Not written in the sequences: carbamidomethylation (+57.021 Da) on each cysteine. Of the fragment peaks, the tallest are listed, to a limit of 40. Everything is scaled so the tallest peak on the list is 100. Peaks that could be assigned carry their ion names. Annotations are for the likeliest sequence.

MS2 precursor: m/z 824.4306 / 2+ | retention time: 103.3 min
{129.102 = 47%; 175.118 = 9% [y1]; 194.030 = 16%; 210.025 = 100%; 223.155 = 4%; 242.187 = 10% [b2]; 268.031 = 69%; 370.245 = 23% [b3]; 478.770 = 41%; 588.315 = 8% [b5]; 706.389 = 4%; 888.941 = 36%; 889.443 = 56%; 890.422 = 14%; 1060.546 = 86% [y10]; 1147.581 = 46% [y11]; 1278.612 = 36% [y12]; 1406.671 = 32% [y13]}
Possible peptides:
  LKQMSPMSAEATVVR (0.90)
Mods: none
Calculated monoisotopic mass: 1646.8484 Da
Precursor mass error: -1.1 ppm
Matched intensity: 39%
Bonds covered: 5 of 14
Source protein: Lon protease (lon-II, Q88KI8)
Species: Pseudomonas putida

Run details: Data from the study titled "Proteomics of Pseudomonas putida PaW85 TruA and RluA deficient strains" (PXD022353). This one is from Pseudomonas putida KT2440. The sample: strain: PaW85 (KT2440 isogenic); material: whole cells; genotype: truA deletion; medium: M9 glucose + casamino acids; time: mid-log phase. Peptides were generated by digestion with trypsin. The instrument used was LTQ Orbitrap XL.